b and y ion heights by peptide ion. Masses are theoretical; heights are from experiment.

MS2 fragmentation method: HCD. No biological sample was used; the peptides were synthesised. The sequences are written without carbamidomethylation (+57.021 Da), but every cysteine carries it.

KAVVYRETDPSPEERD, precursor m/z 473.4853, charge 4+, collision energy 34
134.045   1% <y1>, 200.139   4% <b2>, 290.146   6% <y2>, 299.208   5% <b3>, 323.146   55% <y5²⁺>, 398.276   3% <b4>
415.188   2% <y7²⁺>, 419.188   26% <y3>, 474.269   5% <b8²⁺>, 531.783   100% <b9²⁺>, 548.231   30% <y4>, 580.309   10% <b10²⁺>
623.825   6% <b11²⁺>, 645.284   89% <y5>, 732.316   1% <y6>, 1062.558   6% <b9>

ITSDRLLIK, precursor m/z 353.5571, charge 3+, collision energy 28
147.113   85% <y1>, 187.144   16% <y3²⁺>, 215.139   6% <b2>, 260.197   79% <y2>, 287.153   2% <b5²⁺>, 321.737   5% <y5²⁺>
343.695   6% <b6²⁺>, 373.281   11% <y3>, 379.250   2% <y6²⁺>, 422.766   36% <y7²⁺>, 473.290   100% <y8²⁺>, 573.299   16% <b5>
642.466   2% <y5>, 686.383   70% <b6>, 757.493   7% <y6>, 799.467   42% <b7>, 844.525   7% <y7>

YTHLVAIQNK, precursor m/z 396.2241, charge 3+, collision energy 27
147.113   13% <y1>, 251.653   9% <y4²⁺>, 258.134   4% <b4²⁺>, 261.156   52% <y2>, 265.118   3% <b2>, 287.171   3% <y5²⁺>
307.668   4% <b5²⁺>, 343.187   1% <b6²⁺>, 389.214   52% <y3>, 402.177   84% <b3>, 461.777   19% <y8²⁺>, 502.298   64% <y4>
512.301   43% <y9²⁺>, 515.261   57% <b4>, 573.336   100% <y5>, 614.330   29% <b5>, 672.404   32% <y6>, 685.367   48% <b6>
785.488   36% <y7>, 798.451   4% <b7>

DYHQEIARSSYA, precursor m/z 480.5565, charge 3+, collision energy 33
253.118   22% <y2>, 279.098   6% <b2>, 337.132   13% <b5²⁺>, 384.206   6% <y7²⁺>, 416.156   100% <b3>, 429.193   8% <b7²⁺>
507.244   44% <b8²⁺>, 512.757   3% <y9²⁺>, 544.215   41% <b4>, 550.760   68% <b9²⁺>, 581.286   16% <y10²⁺>, 583.283   19% <y5>
594.276   96% <b10²⁺>, 654.321   77% <y6>, 662.818   5% <y11²⁺>, 673.258   57% <b5>, 675.807   6% <b11²⁺>, 767.405   10% <y7>
786.342   8% <b6>, 857.379   1% <b7>, 896.447   3% <y8>, 1024.506   1% <y9>, 1100.512   1% <b9>, 1187.544   9% <b10>